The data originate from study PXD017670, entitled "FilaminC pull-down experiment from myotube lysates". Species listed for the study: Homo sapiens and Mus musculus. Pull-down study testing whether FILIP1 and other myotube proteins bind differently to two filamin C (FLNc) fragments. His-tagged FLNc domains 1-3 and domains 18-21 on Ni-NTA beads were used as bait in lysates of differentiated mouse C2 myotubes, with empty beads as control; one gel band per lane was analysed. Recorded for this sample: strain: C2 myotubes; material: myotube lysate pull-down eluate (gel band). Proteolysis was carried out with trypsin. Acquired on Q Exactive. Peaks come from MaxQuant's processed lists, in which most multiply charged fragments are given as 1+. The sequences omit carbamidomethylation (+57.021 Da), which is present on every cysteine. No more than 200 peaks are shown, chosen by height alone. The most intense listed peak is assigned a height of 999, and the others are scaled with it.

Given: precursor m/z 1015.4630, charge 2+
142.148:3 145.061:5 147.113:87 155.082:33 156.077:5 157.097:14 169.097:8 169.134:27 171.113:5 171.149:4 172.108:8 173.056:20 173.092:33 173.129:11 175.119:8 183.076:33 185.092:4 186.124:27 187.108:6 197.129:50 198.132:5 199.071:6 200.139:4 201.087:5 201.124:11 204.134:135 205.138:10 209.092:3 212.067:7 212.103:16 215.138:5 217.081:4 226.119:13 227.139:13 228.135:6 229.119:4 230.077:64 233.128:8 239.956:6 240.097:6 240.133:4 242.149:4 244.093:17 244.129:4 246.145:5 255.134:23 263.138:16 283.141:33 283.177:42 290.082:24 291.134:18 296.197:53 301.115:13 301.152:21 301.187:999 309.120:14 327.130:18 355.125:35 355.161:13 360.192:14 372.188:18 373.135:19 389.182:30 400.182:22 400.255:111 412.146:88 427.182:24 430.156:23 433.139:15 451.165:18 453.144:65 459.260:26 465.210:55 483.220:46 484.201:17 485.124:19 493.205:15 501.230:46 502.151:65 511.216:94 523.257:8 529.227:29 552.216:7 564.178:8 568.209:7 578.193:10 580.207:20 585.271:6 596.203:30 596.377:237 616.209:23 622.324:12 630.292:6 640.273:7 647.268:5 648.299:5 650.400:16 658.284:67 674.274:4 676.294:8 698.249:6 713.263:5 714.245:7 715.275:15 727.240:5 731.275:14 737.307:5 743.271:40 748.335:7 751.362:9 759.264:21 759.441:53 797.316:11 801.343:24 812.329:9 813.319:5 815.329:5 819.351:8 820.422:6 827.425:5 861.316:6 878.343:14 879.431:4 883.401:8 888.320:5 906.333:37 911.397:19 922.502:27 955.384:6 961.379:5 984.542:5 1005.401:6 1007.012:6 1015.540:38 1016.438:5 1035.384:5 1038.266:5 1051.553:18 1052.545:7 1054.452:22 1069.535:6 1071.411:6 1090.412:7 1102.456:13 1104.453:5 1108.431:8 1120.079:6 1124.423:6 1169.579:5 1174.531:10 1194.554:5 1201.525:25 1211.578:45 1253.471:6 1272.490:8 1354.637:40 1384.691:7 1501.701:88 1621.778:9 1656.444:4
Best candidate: EAGDGVFE[Methyl]CEYYPVVPGK (confidence 90%)
Mods: methylation on E8 | Calculated mass: 2028.9139 Da | Mass error: -1.2 ppm | Bond coverage: 14 of 17 | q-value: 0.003 | Measured neutral mass: 2028.911 Da
Fragment ions: y3+ 301.187, y6+ 596.377, y2+ 204.134, y4+ 400.255, b6-H2O+ 511.216, b5-H2O+ 412.146, y12+ 1501.701, y1+ 147.113, b7-H2O+ 658.284, int. CEY 453.144, int. GDG 230.077, int. PVV 296.197, y7+ 759.441, int. PV 197.129, a6+ 501.230, y10+ 1211.578, y3-H2O+ 283.177, y11+ 1354.637, b4-H2O+ 355.125, b2-H2O+ 183.076, a2+ 173.092, int. PG 155.082, int. E[Methyl]CEY 596.203, b6+ 529.227, y8+ 922.502, int. PV-CO 169.134, y2-H2O+ 186.124, int. YPVV 459.260, b8-H2O+ 801.343, int. CE 290.082, int. CEYY 616.209, b5+ 430.156, int. FE[Methyl]CE 580.207, int. GD 173.056, b4+ 373.135, int. FE[Methyl] 291.134, int. FE[Methyl]C 451.165, y9+ 1051.553, int. AGD 244.093, int. FE[Methyl]-CO 263.138, int. E[Methyl]CE 433.139, int. YPV 360.192, int. GV 157.097, int. AGDG 301.115, y2+ isotope 205.138, y12++ 751.362, b8+ 819.351, b7+ 676.294, b10+ 1108.431, int. YYPV 523.257, b10-H2O+ 1090.412, b11-H2O+ 1253.471, y2-NH3+ 187.108, b3-H2O+ 240.097, b9-H2O+ 961.379, a7+ 648.299, b2+ 201.087, int. PV isotope 198.132, y10-NH3+ 1194.554, int. GD-CO 145.061